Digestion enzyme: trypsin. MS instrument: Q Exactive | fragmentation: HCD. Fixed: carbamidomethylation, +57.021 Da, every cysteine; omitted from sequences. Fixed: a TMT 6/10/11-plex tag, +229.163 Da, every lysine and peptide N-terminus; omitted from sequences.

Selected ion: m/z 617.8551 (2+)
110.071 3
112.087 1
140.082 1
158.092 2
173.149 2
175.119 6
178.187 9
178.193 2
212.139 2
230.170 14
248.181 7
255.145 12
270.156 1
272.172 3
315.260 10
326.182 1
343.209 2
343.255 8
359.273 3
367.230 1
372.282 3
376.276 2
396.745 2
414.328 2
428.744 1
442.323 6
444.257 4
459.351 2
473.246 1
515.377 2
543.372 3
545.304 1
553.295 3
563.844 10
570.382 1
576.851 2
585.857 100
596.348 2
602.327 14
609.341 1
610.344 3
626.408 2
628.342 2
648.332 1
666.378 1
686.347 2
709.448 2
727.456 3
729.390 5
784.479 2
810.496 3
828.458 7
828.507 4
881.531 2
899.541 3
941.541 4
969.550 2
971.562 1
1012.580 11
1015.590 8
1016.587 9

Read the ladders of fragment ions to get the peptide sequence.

Precursor (2+) at m/z 617.8551: neutral mass 1233.696 Da.

Here is the y series, read from the C-terminus and starting from water plus a proton (19.018):
y1 175.119: +156.101 = R
y2 272.172: +97.053 = P
y3 343.209: +71.037 = A
y4 444.257: +101.048 = T
y5 545.304: +101.047 = T
Step from the last y ion to MH+: 689.40 = a gap, not read here

b series, read from the N-terminus, beginning at a proton (1.007):
b1 343.255: +342.248 = L/I with the terminal +229.16
b2 442.323: +99.068 = V
b3 543.372: +101.049 = T

The complement of y 545.304 lies 147.03 from b 543.372: M(+15.99)

The peptide assignment is LVTM[+15.9949]TTAPR, for which the calculated mass is 1233.695 Da. These steps cannot tell L from I.

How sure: 99%
Fragment assignments:
175.119  y1
272.172  y2
343.209  y3
444.257  y4
545.304  y5
343.255  b1
442.323  b2
543.372  b3
158.092  y1-17
255.145  y2-17
326.182  y3-17
628.342  y6-64
729.390  y7-64
828.458  y8-64
626.408  b4-64
727.456  b5-64
828.507  b6-64
899.541  b7-64
315.260  a1
414.328  a2
515.377  a3
585.857  p-64(2+)
609.341  p-17(2+)
112.087  immonium R-17
230.170  cleaved tag